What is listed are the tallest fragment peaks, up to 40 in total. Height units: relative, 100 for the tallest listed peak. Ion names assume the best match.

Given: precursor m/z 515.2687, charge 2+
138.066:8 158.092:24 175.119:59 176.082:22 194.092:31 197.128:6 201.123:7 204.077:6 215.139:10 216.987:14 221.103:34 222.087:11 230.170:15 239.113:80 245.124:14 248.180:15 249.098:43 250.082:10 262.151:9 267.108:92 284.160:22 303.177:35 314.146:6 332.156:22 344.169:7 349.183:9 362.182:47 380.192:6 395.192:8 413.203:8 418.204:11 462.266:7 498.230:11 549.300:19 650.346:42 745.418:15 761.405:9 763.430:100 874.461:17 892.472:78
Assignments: 175.119: y1, 262.151: y2, 349.183: y3, 462.266: y4, 549.300: y5, 650.346: y6, 763.430: y7, 892.472: y8, 267.108: b2, 380.192: b3, 158.092: y1-NH3, 245.124: y2-NH3, 332.156: y3-NH3, 745.418: y7-H2O, 874.461: y8-H2O, 249.098: b2-H2O, 362.182: b3-H2O, 239.113: a2, 197.128: int. LT-H2O, 201.123: int. SL, 215.139: int. LT
Proposed sequence: HELTSLSSR
Posterior probability: 0.99
Error: -2.2 ppm
Backbone bonds with an ion: 8 of 8
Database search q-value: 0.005
Source protein: Hemocyanin type 1 (A0A7R6RYX0)
Protein positions: 2105-2113
Neutral mass: 1028.523 Da
Stretches of unproven order: none

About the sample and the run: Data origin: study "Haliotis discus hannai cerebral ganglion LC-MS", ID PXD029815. Origin (species): Haliotis discus hannai. The study asks why abalone movement behaviour differs between day and night. Cerebral ganglia of Haliotis discus hannai were collected at midnight (group D) and noon (group L) and compared by TMT quantitative proteomics; the labelled peptide mix was fractionated into 10 fractions, each run once. Recorded for this sample: run type: fraction series; material: cerebral ganglion; time of day: 00:00 (group D) and 12:00 (group L) mixed in TMT set. Protease used: trypsin. Run on LTQ FT, fragmented with HCD.